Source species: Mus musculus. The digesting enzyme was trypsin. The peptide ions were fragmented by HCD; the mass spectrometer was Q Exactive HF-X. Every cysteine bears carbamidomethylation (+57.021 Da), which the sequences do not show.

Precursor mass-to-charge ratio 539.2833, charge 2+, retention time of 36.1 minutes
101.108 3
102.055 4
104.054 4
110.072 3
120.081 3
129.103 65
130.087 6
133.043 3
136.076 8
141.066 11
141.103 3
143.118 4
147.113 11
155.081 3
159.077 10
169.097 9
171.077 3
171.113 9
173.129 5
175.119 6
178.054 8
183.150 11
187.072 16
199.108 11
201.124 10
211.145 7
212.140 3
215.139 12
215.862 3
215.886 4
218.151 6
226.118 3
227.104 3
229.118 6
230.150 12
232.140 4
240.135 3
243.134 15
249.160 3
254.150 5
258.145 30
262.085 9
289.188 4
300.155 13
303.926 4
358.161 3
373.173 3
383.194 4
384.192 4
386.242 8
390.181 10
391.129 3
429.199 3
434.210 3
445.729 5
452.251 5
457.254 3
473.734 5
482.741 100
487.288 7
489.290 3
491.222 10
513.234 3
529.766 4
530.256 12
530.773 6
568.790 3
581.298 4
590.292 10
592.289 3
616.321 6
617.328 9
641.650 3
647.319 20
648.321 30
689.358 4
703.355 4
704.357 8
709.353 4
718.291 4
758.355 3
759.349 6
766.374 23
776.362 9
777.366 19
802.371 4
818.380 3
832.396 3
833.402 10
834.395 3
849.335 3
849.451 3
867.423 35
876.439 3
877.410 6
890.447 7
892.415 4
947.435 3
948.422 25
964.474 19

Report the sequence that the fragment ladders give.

A precursor at m/z 539.2833 with charge 2+ means a neutral mass of 1076.552 Da.

The y series goes from the C-terminus, and its starting value is water plus a proton (19.018):
y1 147.113: +128.095 = K
y2 218.151: +71.038 = A
y3 289.188: +71.037 = A
y4 452.251: +163.063 = Y
y5 581.298: +129.047 = E
y6 709.353: +128.055 = Q
y7 766.374: +57.021 = G
y8 867.423: +101.049 = T
y9 964.474: +97.051 = P
Step from the last y ion to MH+: 113.09 = L/I

Answer: the peptide is IPTGQEYAAK, with calculated mass 1076.550 Da. The mass differences alone cannot distinguish L from I.

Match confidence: 99%
Marked peaks: 147.113 -> y1, 218.151 -> y2, 289.188 -> y3, 452.251 -> y4, 581.298 -> y5, 709.353 -> y6, 766.374 -> y7, 867.423 -> y8, 964.474 -> y9, 482.741 -> y9(2+), 211.145 -> b2, 129.103 -> y1-H2O, 130.087 -> y1-NH3, 201.124 -> y2-NH3, 473.734 -> y9-H2O(2+), 183.150 -> a2, 530.773 -> parent-NH3(2+), 513.234 -> internal PTGQE, 101.108 -> immonium K, 102.055 -> immonium E, 136.076 -> immonium Y
Probably mixed in: KDESPASWR, charge 2, m/z 538.26; its peaks: 175.119 -> y1, 373.173 -> b3, 616.321 -> y5, 703.355 -> y6, 832.396 -> y7